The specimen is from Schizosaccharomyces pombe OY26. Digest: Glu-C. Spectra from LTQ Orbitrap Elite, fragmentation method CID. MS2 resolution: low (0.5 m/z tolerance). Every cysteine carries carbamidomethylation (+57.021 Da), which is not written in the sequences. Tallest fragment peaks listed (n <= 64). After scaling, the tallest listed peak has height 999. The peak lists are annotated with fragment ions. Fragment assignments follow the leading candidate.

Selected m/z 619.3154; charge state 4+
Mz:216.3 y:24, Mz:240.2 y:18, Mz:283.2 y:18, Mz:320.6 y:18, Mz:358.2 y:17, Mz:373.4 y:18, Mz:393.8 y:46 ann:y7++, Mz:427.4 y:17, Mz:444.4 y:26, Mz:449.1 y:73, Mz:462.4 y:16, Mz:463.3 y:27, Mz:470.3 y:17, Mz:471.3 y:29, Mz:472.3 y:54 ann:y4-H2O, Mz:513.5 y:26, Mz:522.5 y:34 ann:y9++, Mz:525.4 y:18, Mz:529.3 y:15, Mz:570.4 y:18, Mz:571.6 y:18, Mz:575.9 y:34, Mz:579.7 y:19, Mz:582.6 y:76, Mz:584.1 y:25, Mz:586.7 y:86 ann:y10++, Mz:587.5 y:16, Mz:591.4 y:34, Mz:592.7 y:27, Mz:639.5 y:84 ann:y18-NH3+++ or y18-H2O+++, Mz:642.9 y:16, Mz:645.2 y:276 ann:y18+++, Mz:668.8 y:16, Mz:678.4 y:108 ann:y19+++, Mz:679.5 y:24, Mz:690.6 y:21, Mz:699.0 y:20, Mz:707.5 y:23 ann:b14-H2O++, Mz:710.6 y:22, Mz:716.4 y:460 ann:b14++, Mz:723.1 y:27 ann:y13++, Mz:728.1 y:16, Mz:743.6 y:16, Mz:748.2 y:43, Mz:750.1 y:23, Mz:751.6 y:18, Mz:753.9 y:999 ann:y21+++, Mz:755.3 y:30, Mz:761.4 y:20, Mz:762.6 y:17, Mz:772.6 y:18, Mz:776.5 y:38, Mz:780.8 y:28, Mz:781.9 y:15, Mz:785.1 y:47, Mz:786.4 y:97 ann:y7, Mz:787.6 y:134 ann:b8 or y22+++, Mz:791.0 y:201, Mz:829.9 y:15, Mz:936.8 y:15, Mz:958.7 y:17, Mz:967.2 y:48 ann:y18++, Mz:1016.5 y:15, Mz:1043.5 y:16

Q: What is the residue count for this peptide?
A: It contains 23 residues.

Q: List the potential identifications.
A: NTLNVSGTKDSNAEEQPAKLTKE
Chance of being right: 99%
Other contenders: none

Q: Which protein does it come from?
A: Translation machinery-associated protein 22 (tma22, O42929), residues 61 to 83.

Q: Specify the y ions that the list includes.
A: y7, y9, y10, y13, y18, y19 and y21.

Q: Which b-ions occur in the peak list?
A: b14.